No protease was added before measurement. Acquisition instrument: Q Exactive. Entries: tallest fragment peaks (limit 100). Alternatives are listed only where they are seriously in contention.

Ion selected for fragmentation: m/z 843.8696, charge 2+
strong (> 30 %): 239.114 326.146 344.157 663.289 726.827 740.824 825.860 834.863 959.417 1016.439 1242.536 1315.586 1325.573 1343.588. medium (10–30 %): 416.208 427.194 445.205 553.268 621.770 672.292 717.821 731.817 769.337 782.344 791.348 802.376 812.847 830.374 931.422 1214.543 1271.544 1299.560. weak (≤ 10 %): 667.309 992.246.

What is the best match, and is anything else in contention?
- VC[Carbamidomethyl]RHNYEGPETHTS	99%

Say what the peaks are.
344.16 → y3 +HTS
445.21 → y4 +T
416.21 → b3 +VC[Carbamidomethyl]R
553.27 → b4 +H
667.31 → b5 +N
830.37 → b6 +Y
959.42 → b7 +E
1016.44 → b8 +G
1242.54 → b10 +PE
621.77 → b10^2+
1343.59 → b11 +T
672.29 → b11^2+
740.82 → b12^2+ +H
791.35 → b13^2+ +T
326.15 → y3-H2O
427.19 → y4-H2O
1325.57 → b11-H2O
663.29 → b11-H2O^2+
731.82 → b12-H2O^2+
782.34 → b13-H2O^2+
802.38 → a6
931.42 → a7
1214.54 → a10
1315.59 → a11
834.86 → prec-H2O^2+
239.11 → TH internal

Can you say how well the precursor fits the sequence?
theoretical_mz=843.8681; error=+1.8 ppm.